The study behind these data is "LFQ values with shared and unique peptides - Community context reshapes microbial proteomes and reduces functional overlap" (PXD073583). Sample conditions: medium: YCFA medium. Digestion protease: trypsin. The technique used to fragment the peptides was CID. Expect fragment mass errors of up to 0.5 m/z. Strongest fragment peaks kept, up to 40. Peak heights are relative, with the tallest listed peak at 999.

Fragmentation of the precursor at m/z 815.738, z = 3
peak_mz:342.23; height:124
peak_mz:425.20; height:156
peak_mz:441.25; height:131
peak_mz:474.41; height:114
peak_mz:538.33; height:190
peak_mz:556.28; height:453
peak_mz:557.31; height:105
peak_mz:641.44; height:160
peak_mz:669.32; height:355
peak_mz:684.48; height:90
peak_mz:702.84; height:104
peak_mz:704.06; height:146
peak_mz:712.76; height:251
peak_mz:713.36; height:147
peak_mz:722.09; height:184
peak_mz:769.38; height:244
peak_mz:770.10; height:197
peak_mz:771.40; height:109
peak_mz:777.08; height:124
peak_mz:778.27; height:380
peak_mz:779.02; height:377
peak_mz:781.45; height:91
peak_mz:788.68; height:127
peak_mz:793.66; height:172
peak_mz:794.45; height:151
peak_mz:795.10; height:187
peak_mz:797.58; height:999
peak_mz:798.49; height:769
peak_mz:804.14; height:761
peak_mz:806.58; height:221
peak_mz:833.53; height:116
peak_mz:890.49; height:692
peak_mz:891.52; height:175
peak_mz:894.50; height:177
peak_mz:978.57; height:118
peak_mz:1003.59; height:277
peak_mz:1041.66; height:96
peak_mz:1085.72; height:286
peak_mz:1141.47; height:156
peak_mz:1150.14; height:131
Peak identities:
833.53: y7
890.49: y8
1003.59: y9
702.84: y13++
781.45: b8
894.50: b9
1041.66: b10
722.09: b14++
778.27: b15++
1150.14: b22++
1085.72: b21++ or y20-H2O++
891.52: y8 isotope
Top candidate: GTVVSHSIIM(+15.99)N(+0.98)GTQIGENSNIEK (likely); or GTVVSHSIIM(+15.99)NGTQ(+0.98)IGENSNIEK (unlikely)
Species: Butyrivibrio fibrisolvens